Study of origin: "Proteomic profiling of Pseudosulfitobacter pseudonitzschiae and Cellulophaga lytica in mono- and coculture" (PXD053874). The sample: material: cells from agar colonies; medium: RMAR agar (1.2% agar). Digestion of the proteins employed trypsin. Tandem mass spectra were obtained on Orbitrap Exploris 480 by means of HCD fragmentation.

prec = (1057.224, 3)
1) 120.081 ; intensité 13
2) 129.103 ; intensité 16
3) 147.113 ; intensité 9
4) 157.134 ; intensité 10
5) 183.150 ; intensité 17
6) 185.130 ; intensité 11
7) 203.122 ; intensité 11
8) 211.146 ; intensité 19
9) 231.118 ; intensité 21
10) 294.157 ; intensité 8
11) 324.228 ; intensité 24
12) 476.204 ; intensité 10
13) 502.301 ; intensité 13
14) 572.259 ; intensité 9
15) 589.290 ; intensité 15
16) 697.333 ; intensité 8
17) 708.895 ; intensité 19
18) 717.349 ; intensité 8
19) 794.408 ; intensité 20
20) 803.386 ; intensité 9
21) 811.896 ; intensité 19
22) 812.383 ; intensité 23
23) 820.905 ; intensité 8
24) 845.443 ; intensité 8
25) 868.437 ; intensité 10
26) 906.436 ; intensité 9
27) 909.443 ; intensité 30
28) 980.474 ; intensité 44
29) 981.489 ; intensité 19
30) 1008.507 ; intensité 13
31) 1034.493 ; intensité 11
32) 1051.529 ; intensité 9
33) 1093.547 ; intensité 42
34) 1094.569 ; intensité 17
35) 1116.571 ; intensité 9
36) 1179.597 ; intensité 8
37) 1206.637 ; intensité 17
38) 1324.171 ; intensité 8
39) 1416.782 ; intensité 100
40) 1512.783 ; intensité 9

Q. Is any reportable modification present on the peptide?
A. No modifications to list.

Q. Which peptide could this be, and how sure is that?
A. {"VMMNIQKYGNTTSATLPLLLADYENQLK": 0.90}

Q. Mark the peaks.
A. 129.103 (y1-H2O), 147.113 (y1), 157.134 (int LA-CO), 183.150 (int LP-CO), 185.130 (int LA), 203.122 (a2), 211.146 (int LP), 231.118 (b2), 324.228 (int LPL), 476.204 (b4), 502.301 (y4), 572.259 (b5-NH3), 589.290 (b5), 708.895 (y12 2+), 717.349 (b6), 794.408 (y6), 811.896 (b15-H2O 2+), 812.383 (b15-NH3 2+), 820.905 (b15 2+), 845.443 (b7), 868.437 (b16-H2O 2+), 909.443 (y7), 980.474 (y8), 1008.507 (b8), 1093.547 (y9), 1206.637 (y10), 1416.782 (y12)

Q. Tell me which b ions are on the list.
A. b2, b4, b5, b6, b7, b8 and b15.

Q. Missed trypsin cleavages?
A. The sequence shows 1: after K7.